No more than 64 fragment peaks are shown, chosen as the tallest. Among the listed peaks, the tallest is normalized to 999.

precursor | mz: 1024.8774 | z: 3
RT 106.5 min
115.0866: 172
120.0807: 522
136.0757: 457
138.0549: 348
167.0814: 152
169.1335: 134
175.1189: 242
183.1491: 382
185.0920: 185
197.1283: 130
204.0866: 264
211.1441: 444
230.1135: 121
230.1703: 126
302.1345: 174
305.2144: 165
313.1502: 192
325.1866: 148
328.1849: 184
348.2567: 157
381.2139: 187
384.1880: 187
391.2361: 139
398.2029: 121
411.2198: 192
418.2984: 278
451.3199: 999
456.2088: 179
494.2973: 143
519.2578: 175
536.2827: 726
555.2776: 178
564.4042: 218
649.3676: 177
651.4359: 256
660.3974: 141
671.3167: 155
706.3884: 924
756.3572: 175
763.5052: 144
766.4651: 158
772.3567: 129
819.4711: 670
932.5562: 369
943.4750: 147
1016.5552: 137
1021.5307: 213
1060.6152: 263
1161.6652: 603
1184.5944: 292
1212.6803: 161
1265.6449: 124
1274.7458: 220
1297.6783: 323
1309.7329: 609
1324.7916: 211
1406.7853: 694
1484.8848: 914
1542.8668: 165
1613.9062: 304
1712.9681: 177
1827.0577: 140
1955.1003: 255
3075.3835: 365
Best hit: SDVATVNWNAPSQAFPLITQLLGLPTYR, 90%
PTMs: none
Precursor error: +0.8 ppm
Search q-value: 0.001
Stretches of unproven order: S1-V3, A4-F15, P16-L17, P25-Y27
Marked peaks:
mz,ion
706.39,y6
1484.88,y13
536.28,y4
819.47,y7
1161.67,y10
120.08,imm(F)
136.08,imm(Y)
932.56,y8
1060.62,y9
175.12,y1
1274.75,y11
313.15,int. PSQ
384.19,int. APSQ
456.21,b5-18
555.28,b6-18
649.37,y5
519.26,y4-17
302.13,b3
325.19,y5^2

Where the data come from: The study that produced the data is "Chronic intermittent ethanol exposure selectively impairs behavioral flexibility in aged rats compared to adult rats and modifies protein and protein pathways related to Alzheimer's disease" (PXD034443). Source species: Rattus norvegicus. Recorded for this sample: material: hippocampus; time: young adult (8 weeks old at start); tmt mix: ethanol gavage and water gavage rats; fraction: 22. The digestion used trypsin. Instrument for these spectra: Q Exactive HF.